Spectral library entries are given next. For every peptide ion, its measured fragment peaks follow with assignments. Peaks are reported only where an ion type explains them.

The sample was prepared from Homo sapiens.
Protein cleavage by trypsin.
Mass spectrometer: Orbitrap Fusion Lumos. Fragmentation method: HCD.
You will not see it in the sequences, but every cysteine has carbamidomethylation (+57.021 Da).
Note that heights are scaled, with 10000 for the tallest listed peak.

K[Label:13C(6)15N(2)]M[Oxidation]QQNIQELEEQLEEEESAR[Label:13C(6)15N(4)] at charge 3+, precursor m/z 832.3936
185.127 = 1205 y1
228.134 = 1132 int NI
240.097 = 1028 int QE-18
241.081 = 1265 int EE-18
243.133 = 1504 int EL
258.108 = 1808 int QE
259.092 = 823 int EE
343.196 = 1652 y3
372.177 = 1005 int ELE
448.231 = 857 b7^2
472.240 = 1896 y4
500.234 = 778 int QELE
512.753 = 2086 b8^2
601.281 = 2505 y5
654.313 = 1858 b5
730.325 = 4973 y6
767.397 = 2661 b6
841.361 = 1650 y7-18
859.368 = 10000 y7
895.454 = 1903 b7
972.452 = 5977 y8
1007.474 = 911 b8-17
1024.500 = 3003 b8
1083.494 = 1616 y9-17
1100.511 = 3157 y9
1137.583 = 1797 b9
1211.552 = 843 y10-18
1229.553 = 3071 y10
1266.622 = 1151 b10
1358.594 = 2365 y11
1395.667 = 891 b11
1471.677 = 988 y12
Posterior probability: 0.99

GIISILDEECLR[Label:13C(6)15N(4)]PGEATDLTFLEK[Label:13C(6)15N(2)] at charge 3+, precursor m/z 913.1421
120.080 = 1374 imm F
143.117 = 3064 a2
155.126 = 918 y1
171.112 = 1995 b2
173.128 = 1333 int IS-28
201.123 = 2227 int IS
284.168 = 923 y2
284.197 = 1632 b3
353.219 = 5761 b4-18
371.229 = 2508 b4
397.252 = 1658 y3
466.303 = 1819 b5-18
544.323 = 1004 y4
747.899 = 881 y13^2
884.460 = 1774 y15^2
948.975 = 1562 y16^2
1013.507 = 3773 y17^2
1071.014 = 6460 y18^2
1127.559 = 10000 y19^2
1184.095 = 2125 y20^2
1184.598 = 3496 y20^2 13C
1227.611 = 5735 b22^2
1284.153 = 1249 y22^2
1328.684 = 2301 y12
Posterior probability: 0.99

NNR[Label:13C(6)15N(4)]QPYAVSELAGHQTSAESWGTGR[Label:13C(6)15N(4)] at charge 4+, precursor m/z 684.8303
136.075 = 6292 imm Y
159.091 = 6427 imm W
185.127 = 3081 y1
400.218 = 10000 y4
427.710 = 3195 b7^2
523.262 = 3596 b4
586.297 = 4510 y5
673.333 = 7357 y6
692.320 = 2652 y13^2
727.835 = 2873 y14^2
784.379 = 5505 y15^2
802.371 = 3895 y7
848.903 = 2551 y16^2
854.414 = 8453 b7
873.412 = 2513 y8
892.415 = 7339 y17^2
953.483 = 4287 b8
977.467 = 2965 y19^2
1061.491 = 5143 y10
1189.552 = 3479 y11
Posterior probability: 0.99

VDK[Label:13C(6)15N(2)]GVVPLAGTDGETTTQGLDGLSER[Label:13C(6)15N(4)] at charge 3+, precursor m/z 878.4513
185.128 = 1514 y1
230.114 = 1161 int AGT
392.278 = 1184 int K[Label:13C(6)15N(2)]GVV
401.205 = 1404 y3
408.237 = 1271 b4
507.306 = 3213 b5
571.313 = 5376 y5
578.380 = 1571 a6
606.377 = 6502 b6
686.344 = 2938 y6
799.424 = 1496 y7
816.517 = 1172 b8
856.451 = 10000 y8
887.564 = 987 b9
966.492 = 1063 y9-18
967.477 = 1746 y9-17
984.512 = 3995 y9
1014.503 = 2144 y20^2
1085.565 = 4028 y10
1186.614 = 2626 y11
1287.653 = 1671 y12
1588.767 = 1446 y15
Posterior probability: 0.99

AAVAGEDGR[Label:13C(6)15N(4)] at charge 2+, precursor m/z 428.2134
115.086 = 1100 a2
129.066 = 143 int AG
143.081 = 1514 b2
143.118 = 1292 int AV-28
171.112 = 900 int AV
185.127 = 736 y1
242.149 = 5005 b3
299.170 = 537 int AVAG
357.176 = 944 y3
486.220 = 393 y4
543.241 = 6318 y5
614.278 = 10000 b7
713.347 = 2852 y7
784.384 = 363 y8
Posterior probability: 0.99